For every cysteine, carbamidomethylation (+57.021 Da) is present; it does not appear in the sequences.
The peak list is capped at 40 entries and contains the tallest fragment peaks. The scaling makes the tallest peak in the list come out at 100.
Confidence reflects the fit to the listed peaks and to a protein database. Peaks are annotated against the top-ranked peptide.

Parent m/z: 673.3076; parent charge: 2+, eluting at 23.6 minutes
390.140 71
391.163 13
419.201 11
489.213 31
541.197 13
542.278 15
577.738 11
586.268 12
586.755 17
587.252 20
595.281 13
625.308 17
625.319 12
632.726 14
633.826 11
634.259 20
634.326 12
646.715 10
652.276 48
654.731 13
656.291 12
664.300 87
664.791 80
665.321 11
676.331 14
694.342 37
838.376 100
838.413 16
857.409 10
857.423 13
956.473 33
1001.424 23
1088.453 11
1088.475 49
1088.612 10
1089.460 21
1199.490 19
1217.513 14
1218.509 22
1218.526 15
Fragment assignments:
| m/z | ion |
|---|---|
| 390.140 | y(2) |
| 489.213 | y(3) |
| 652.276 | y(4) |
| 838.376 | y(6) |
| 1001.424 | y(7) |
| 1088.475 | y(8) |
| 1217.513 | y(9) |
| 595.281 | b(5) |
| 694.342 | b(6) |
| 857.409 | b(7) |
| 956.473 | b(8) |
| 1199.490 | b(9) |
| 676.331 | b(6)-H2O |
| 664.300 | parent-H2O++ |
| 664.791 | parent-NH3++ |
| 1218.526 | y(9) isotope |
Suggested sequence: KESYSVYVY[Phospho]K
Match confidence: 99%
PTMs: phosphorylation on Y9; Formula: C60H89N12O21P; Bond coverage: 9 of 9

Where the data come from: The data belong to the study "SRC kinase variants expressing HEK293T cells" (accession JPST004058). Species of origin: Homo sapiens. Lysate digested with EasyPep Mini kit; phosphopeptides enriched with High-Select TiO2 kit; LC-MS/MS. Sample conditions: strain: HEK293T; material: cell lysate; extract: TiO2 phosphopeptide enrichment. The sample was digested using trypsin.